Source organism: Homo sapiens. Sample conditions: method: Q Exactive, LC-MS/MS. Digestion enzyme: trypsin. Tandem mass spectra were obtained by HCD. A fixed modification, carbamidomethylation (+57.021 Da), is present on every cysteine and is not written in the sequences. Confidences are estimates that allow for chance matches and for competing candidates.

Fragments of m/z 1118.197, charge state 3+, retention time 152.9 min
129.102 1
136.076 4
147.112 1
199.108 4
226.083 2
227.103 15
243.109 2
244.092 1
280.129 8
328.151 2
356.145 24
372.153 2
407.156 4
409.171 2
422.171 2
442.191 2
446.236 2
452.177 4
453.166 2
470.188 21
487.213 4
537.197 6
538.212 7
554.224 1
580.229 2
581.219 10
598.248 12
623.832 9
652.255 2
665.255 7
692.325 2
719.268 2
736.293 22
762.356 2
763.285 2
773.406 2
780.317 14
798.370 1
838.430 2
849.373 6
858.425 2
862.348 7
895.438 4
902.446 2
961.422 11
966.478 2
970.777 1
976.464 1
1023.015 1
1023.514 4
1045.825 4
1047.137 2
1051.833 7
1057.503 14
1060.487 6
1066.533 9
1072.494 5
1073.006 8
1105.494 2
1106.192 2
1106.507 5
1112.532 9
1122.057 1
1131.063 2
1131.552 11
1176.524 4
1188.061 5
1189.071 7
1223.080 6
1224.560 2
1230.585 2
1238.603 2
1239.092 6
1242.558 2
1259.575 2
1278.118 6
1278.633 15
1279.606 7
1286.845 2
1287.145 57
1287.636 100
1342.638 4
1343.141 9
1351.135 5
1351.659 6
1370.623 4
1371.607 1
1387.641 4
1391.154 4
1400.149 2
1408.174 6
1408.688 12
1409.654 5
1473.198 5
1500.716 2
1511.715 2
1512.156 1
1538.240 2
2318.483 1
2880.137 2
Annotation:
129.102  y1-H2O
147.112  y1
280.129  b3
356.145  internal PEE
372.153  internal ENQ
409.171  b4
442.191  internal PTNE
470.188  internal PEEN
538.212  b5
598.248  internal PEENQ
623.832  y10^2
652.255  b6
763.285  b7-NH3
773.406  y12^2
780.317  b7
902.446  y14^2
966.478  y15^2
1023.015  y16^2
1057.503  y26^3
1066.533  y17^2
1112.532  parent-NH3^3
1122.057  y18-H2O^2
1131.063  y18^2
1238.603  y20^2
1278.118  y21-H2O^2
1278.633  y21-NH3^2
1287.145  y21^2
1287.636  y21^2 iso1
1342.638  y22-NH3^2
1343.141  y22-NH3^2 iso1
1408.174  y23^2
1408.688  y23^2 iso1
Match: (-17.03)-QAPEENQPTNESLQEEWIPFRRVEEGEK (0.99)
Modifications: cyclisation to pyroglutamate on the N-terminus | Calculated monoisotopic mass: 3351.5644 Da | Bond coverage: 15 of 27 | Protein match: Platelet-activating factor acetylhydrolase 2, cytoplasmic (PAFAH2, Q99487) | Position in protein: 149-176 | Protein's organism: Homo sapiens | Stretches of unproven order: Q1-A2, T9-N10, W17-I18, P19-E27